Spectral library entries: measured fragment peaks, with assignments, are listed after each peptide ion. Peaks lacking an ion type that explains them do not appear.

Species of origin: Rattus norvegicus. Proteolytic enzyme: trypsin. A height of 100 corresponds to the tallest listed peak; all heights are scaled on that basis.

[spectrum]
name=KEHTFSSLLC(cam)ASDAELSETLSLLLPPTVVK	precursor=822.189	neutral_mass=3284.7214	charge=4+
#Peak m/z;Intensity;Annotation
102.055;6;imm E
110.072;5;imm H
120.081;8;imm F
129.102;4;y1-H2O
130.086;4;y1-NH3
133.043;7;imm C(cam)
147.113;4;y1
173.129;7;y3++
183.113;5;internal-SL-H2O
187.071;2;internal-DA
195.113;2;internal-PP
199.071;3;internal-SE-H2O
199.108;3;internal-PT
199.181;5;internal-LL-CO
201.087;4;internal-AE
201.123;10;internal-SL
204.080;2;internal-C(cam)A-CO
217.082;2;internal-SE
227.176;5;internal-LL
232.075;4;internal-C(cam)A
246.181;4;y2
274.103;3;internal-ASD
278.150;3;internal-PPT-H2O
280.166;5;internal-PTV-H2O
296.160;7;internal-PPT
298.176;4;internal-PTV
300.119;6;internal-SET-H2O
314.171;2;internal-AEL
314.207;4;internal-SLL
316.114;3;internal-DAE
318.129;3;internal-SET
320.705;6;y6++
345.249;2;y3
395.203;3;b3
395.228;16;internal-PPTV
397.244;3;internal-PTVV
434.134;3;internal-C(cam)ASD
456.731;3;b8-H2O++
465.738;4;b8++
494.297;13;internal-PPTVV
522.279;3;b9++
543.351;11;y5
602.293;3;b10++
602.796;4;b10++ M+1
622.392;8;y6-H2O
637.812;3;b11++
638.316;3;b11++ M+1
640.403;100;y6
738.845;5;b13++
753.486;20;y7
774.359;3;b14++
774.860;4;b14++ M+1
829.876;3;b15-H2O++
838.882;9;b15++
866.570;9;y8
895.424;4;b16++
912.451;4;b8-H2O
930.469;10;b8
938.939;3;b17++
994.955;3;b18-NH3++
1003.456;2;b18++
1043.550;9;b9
1066.685;5;y10
1274.617;3;b11
Confidence: very high, 99%

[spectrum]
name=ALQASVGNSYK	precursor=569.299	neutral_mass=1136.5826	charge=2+
#Peak m/z;Intensity;Annotation
101.071;82;imm Q
129.102;33;y1-H2O
130.086;18;y1-NH3
136.076;24;imm Y
147.113;28;y1
157.134;100;a2
159.113;20;internal-SV-CO
172.072;6;internal-GN
172.108;12;internal-QA-CO
185.128;36;b2
187.108;9;internal-SV
200.103;13;internal-QA
202.082;5;internal-NS
241.093;6;internal-GNS-H2O
242.150;11;internal-LQ
259.104;14;internal-GNS
271.140;5;internal-VGN
310.176;25;y2
313.187;20;b3
358.172;4;internal-SVGN
397.209;23;y3
468.233;14;y9-H2O++
494.224;5;y4-NH3
511.253;10;y4
551.246;5;y5-NH3
667.340;18;y6
754.373;21;y7
825.408;33;y8
936.440;10;y9-NH3
953.467;5;y9
Confidence: very high, 99%

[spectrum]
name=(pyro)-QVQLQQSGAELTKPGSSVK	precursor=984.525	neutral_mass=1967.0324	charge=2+
#Peak m/z;Intensity;Annotation
101.071;27;imm Q
129.066;6;internal-GA
129.102;12;y1-H2O
130.086;5;y1-NH3
147.113;10;y1
155.081;2;internal-PG
183.113;10;a2
197.128;4;internal-LT-H2O
201.087;2;internal-AE
211.108;14;b2
214.155;2;internal-QL-CO
215.139;2;internal-LT
216.098;2;internal-QS
228.134;5;internal-VQ
230.150;5;internal-TK
240.098;5;internal-GAE-H2O
242.114;2;internal-PGS
242.150;8;internal-QL
246.181;2;y2
257.124;6;internal-QQ
258.109;3;internal-GAE
311.171;5;a3
314.171;2;internal-AEL
326.146;2;internal-QQS-H2O
329.145;4;internal-PGSS
333.213;3;y3
339.166;100;b3
344.156;2;internal-QQS
345.140;4;internal-SGAE
370.209;5;internal-QLQ
420.244;2;y4
424.256;6;a4
428.214;4;internal-PGSSV
452.250;18;b4
459.259;2;y5-H2O
469.278;2;internal-VQLQ
477.268;5;y5
556.309;6;y6-H2O
574.319;50;y6
580.310;4;b5
702.414;10;y7
708.367;3;b6
750.392;2;y15-NH3++
795.401;2;b7
803.462;8;y8
916.547;5;y9
1027.577;2;y10-H2O
1045.589;4;y10
1116.625;2;y11
1173.647;6;y12
1260.680;10;y13
1370.735;1;y14-H2O
1371.715;4;y14-NH3
1388.740;3;y14
1499.777;2;y15-NH3
Confidence: very high, 99%

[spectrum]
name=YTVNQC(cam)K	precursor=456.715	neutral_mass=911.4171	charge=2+
#Peak m/z;Intensity;Annotation
101.071;4;imm Q
129.102;9;y1-H2O
130.086;3;y1-NH3
133.043;3;imm C(cam)
136.076;100;imm Y
147.113;4;y1
173.129;7;internal-TV-CO
201.123;2;internal-TV
214.118;2;internal-VN
237.123;19;a2
243.109;5;internal-NQ
247.107;6;b2-H2O
265.118;4;b2
307.143;22;y2
403.139;3;internal-NQC(cam)
417.192;6;y3-H2O
418.174;10;y3-NH3
435.202;3;y3
532.219;5;y4-NH3
549.245;13;y4
648.312;11;y5
749.361;7;y6
Confidence: very high, 99%